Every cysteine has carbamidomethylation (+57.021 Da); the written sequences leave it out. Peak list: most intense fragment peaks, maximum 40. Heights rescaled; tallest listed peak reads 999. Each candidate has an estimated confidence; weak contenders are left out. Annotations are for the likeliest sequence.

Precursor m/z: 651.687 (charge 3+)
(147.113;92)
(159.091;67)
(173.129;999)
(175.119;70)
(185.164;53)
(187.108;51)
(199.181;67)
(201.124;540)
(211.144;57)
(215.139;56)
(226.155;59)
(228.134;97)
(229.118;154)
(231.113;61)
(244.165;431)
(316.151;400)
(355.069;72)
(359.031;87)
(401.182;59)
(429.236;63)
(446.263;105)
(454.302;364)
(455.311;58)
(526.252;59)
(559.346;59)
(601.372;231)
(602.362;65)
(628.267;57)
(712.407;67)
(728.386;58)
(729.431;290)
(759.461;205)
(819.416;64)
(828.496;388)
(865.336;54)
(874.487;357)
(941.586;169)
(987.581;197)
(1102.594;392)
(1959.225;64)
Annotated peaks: 147.113: y1, 244.165: y2, 454.302: y4, 601.372: y5, 729.431: y6, 828.496: y7, 941.586: y8, 228.134: b2, 628.267: b6, 226.155: y2-H2O, 712.407: y6-NH3
Peptide call: LNNDNGVDGILVQFPLPK
Match confidence: 99%
Modifications: none; Chemical formula: C88H141N23O27; Calculated monoisotopic mass: 1952.0367 Da; Backbone bonds with an ion: 9 of 17; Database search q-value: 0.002; Protein: Bifunctional protein FolD (folD, Q6MI74); Location: 85-102; Taxon: Bdellovibrio bacteriovorus; Neutral mass: 1952.039 Da
Apparently also in the isolation window: SLDLDSIIAEVK, 2+, precursor 651.86. Ions: 201.124: b2, 316.151: b3, 429.236: b4, 446.263: y4, 559.346: y5, 759.461: y7, 874.487: y8, 1102.594: y10

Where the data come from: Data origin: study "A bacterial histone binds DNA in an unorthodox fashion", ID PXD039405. Sample conditions: organism: Bdellovibrio bacteriovorus; material: cells; extract: whole cell extract; method: Q Exactive, HCD, 120 min gradient. Enzyme used for proteolysis: trypsin. MS/MS fragmentation: HCD.